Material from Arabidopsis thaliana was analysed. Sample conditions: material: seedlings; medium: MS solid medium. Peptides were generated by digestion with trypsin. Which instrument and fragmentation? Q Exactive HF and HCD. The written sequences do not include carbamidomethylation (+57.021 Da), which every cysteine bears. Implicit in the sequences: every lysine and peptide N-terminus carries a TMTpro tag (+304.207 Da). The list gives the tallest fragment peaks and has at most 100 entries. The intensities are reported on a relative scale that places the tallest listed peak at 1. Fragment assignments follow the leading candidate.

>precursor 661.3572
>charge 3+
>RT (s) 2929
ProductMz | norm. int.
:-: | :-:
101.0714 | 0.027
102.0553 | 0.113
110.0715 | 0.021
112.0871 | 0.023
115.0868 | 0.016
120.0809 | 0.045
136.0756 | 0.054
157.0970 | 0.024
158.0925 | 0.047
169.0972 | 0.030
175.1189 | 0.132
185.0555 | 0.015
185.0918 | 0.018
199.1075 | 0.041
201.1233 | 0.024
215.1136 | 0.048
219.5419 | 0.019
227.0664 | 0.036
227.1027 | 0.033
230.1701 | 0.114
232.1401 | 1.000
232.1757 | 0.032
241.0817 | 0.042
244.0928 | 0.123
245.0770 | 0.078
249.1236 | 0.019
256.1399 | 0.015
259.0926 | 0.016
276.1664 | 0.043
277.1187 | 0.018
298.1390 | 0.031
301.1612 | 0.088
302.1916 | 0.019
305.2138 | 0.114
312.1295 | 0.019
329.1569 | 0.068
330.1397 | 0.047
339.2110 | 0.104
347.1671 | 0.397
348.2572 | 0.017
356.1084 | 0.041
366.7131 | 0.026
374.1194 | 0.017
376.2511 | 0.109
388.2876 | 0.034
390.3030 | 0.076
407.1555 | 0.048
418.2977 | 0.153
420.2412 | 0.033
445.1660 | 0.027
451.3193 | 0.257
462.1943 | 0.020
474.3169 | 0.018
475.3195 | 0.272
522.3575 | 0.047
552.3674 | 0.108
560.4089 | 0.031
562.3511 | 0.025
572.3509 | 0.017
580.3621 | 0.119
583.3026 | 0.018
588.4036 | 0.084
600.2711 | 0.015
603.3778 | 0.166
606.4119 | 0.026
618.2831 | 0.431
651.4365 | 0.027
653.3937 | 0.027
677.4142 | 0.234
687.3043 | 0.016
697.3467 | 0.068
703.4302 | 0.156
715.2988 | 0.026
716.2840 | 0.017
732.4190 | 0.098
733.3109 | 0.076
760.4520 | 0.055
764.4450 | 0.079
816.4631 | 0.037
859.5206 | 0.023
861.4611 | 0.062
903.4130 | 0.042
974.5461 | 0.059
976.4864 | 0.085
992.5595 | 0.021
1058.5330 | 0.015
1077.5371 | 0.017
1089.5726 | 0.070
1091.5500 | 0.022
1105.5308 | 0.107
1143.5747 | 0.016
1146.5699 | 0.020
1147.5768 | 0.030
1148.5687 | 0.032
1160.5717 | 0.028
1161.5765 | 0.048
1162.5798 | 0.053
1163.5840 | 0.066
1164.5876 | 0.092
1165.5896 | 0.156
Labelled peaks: 101.0714 imm. Q, 102.0553 imm. E, 305.2138 tag ion, 339.2110 y3^2+, 348.2572 a1, 356.1084 internal EED-H2O, 374.1194 internal EED, 376.2511 b1, 451.3193 y1, 475.3195 b2, 562.3511 y2-H2O, 580.3621 y2, 603.3778 b3, 677.4142 y3, 732.4190 b4, 764.4450 y4, 859.5206 y5-H2O, 861.4611 b5, 976.4864 b6, 1077.5371 a7, 1105.5308 b7
Candidate: AVQEEDELSPEK
Confidence: 0.99
Modified residues: only the fixed ones
Chemical formula: C73[13C]14H142N16[15N]4O31
Precursor mass error: -0.2 ppm
Matched intensity: 28%
Bonds covered: 11 of 11
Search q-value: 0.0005